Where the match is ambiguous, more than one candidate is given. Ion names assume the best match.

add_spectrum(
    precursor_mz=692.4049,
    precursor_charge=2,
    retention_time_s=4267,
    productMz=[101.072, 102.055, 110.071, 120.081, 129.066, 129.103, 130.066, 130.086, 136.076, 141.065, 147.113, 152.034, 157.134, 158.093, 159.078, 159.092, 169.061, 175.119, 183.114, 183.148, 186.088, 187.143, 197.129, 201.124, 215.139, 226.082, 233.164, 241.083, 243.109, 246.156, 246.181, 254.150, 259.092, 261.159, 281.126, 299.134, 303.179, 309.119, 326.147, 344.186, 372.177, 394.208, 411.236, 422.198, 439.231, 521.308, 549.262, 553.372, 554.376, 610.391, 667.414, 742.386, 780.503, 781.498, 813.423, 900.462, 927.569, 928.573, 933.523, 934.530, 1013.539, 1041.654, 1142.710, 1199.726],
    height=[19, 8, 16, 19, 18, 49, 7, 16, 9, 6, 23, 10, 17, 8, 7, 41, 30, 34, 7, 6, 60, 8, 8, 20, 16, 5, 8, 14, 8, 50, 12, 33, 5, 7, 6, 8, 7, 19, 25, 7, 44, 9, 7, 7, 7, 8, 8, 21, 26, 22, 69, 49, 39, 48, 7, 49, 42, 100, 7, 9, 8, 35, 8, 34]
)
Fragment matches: 101.072 is imm(Q); 120.081 is imm(F); 129.103 is y1-H2O; 130.086 is y1-NH3; 147.113 is y1; 158.093 is a2; 169.061 is b2-NH3; 186.088 is b2; 226.082 is b3-NH3; 243.109 is b3; 246.181 is y2; 326.147 is b4-H2O; 439.231 is b5-H2O; 553.372 is y5; 610.391 is y6; 667.414 is y7; 780.503 is y8; 813.423 is b9-H2O; 927.569 is y9
ID: GQGTIFLGGPPLVK
How sure: 99%
Theoretical neutral mass: 1382.7922 Da
Matched intensity: 36%
Cleavages seen: 9 of 13
Neutral mass: 1382.795 Da
Order not fixed by the main ion series: G1-Q2, T4-I5, P10-L12

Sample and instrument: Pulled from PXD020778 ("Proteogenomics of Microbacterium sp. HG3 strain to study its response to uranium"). The sample material stems from Microbacterium sp. The sample: strain: HG3. The peptides result from digestion with trypsin. The instrument in this experiment was Q Exactive HF.